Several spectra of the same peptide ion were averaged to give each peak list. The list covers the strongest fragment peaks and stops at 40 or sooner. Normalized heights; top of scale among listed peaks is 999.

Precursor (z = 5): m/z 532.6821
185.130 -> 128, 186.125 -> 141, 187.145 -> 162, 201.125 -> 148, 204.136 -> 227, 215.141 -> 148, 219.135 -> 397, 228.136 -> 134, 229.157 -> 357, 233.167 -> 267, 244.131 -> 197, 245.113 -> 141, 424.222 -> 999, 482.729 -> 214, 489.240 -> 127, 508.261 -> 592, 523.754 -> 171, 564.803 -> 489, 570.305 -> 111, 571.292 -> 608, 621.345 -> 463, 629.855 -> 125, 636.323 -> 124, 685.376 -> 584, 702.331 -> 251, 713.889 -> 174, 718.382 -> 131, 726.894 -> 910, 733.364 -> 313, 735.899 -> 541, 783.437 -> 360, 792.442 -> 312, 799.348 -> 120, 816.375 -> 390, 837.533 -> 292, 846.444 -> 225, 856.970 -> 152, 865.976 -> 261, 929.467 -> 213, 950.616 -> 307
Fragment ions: y2 +GK = 204.136 | y4 +YG = 424.222 | y5 +F = 571.292 | y6 +M = 702.331 | y7 +N = 816.375 | y8 +L = 929.467 | b2 +IA = 185.130 | b9 2+ = 508.261 | b10 2+ +I = 564.803 | b11 2+ +L = 621.345 | b12 2+ +Q = 685.376 | b13 2+ +T = 735.899 | b14 2+ +L = 792.442 | b15 2+ +F = 865.976 | y2-H2O = 186.125 | y3-NH3 = 244.131 | y7-NH3 = 799.348 | b13-H2O 2+ = 726.894 | b14-H2O 2+ = 783.437 | b15-H2O 2+ = 856.970 | int. TL-CO = 187.145 | int. TL = 215.141 | int. LN = 228.136
First choice: IALGHHRDDILQTLFLNMFYGGK
Probability correct: 0.99
Modifications: none; From protein: tRNA-cytidine(32) 2-sulfurtransferase (ttcA, P76055); Residues: 145-167; Taxon: Escherichia coli

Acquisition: The sample was taken from Escherichia coli. Fragmentation: HCD.